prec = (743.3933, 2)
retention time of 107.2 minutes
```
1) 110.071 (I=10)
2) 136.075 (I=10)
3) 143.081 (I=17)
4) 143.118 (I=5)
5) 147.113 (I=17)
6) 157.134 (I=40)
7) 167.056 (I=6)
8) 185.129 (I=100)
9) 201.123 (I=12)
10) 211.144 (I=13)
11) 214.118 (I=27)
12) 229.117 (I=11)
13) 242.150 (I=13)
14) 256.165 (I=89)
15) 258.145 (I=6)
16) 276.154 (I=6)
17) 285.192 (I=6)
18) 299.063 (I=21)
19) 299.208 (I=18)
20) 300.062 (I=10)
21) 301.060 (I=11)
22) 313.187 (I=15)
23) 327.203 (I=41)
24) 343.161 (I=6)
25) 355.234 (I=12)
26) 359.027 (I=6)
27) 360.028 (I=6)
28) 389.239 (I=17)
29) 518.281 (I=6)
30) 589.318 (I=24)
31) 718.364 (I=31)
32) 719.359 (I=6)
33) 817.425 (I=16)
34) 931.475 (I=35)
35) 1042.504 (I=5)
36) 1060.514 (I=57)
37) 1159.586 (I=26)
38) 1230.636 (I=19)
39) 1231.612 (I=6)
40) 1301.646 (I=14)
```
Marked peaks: 147.11: y1, 276.15: y2, 389.24: y3, 518.28: y4, 589.32: y5, 718.36: y6, 817.43: y7, 931.48: y8, 1060.51: y9, 1159.59: y10, 1230.64: y11, 1301.65: y12, 185.13: b2, 256.17: b3, 327.20: b4, 258.15: y2-H2O, 1042.50: y9-H2O, 157.13: a2, 299.21: a4, 143.08: internal-AA, 201.12: internal-VE-CO, 214.12: internal-NV, 229.12: internal-VE, 242.15: internal-AAV, 313.19: internal-AAAV, 343.16: internal-VEN
ID: LAAAVENVEAELEK
Probability: 0.99
Mods: none
Elemental formula: C64H108N16O24
Calculated monoisotopic mass: 1484.7722 Da
Precursor mass error: -0.1 ppm
Intensity explained: 84%
Bonds covered: 12 of 13
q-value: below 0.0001
Source protein: Ribosome-binding protein 1 (tcc-1, Q9GRZ9)
Protein positions: 341-354
Measured neutral mass: 1484.772 Da
Residues whose order the peaks leave open: L1-A2

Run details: Sample source (organism): Caenorhabditis elegans. Recorded for this sample: material: whole animals, neuronal proteins labelled by TurboID; genotype: pan-neuronal pkc-1(A160E) gain of function; pan-neuronal TurboID; time: young adult; extract: streptavidin-enriched proteins, total peptides. enzyme=trypsin. Fragmentation by HCD; spectra measured on Q Exactive HF.